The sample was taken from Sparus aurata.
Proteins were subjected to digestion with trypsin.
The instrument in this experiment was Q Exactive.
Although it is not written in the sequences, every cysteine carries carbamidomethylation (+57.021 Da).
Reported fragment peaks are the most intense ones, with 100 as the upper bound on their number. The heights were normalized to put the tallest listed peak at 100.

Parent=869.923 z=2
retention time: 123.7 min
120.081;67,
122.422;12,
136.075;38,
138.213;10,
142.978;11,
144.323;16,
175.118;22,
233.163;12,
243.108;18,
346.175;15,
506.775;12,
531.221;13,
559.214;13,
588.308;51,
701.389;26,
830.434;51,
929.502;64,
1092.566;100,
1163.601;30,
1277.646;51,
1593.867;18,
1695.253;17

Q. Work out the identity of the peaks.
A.
1092.566	y10
120.081	immonium F
929.502	y9
1277.646	y12
588.308	y6
830.434	y8
136.075	immonium Y
1163.601	y11
701.389	y7
175.118	y1
243.108	int(QN)
559.214	b5-NH3

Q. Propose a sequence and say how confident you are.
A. DAFQNAYVELGGLGER
Chance of being right: 99%
Close rivals: n/a

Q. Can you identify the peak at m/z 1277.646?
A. m/z: 1277.646 | Ion: y12 | Description: the last 12 residues (NAYVELGGLGER), charge 1+

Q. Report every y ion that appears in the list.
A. y1, y6, y7, y8, y9, y10, y11 and y12.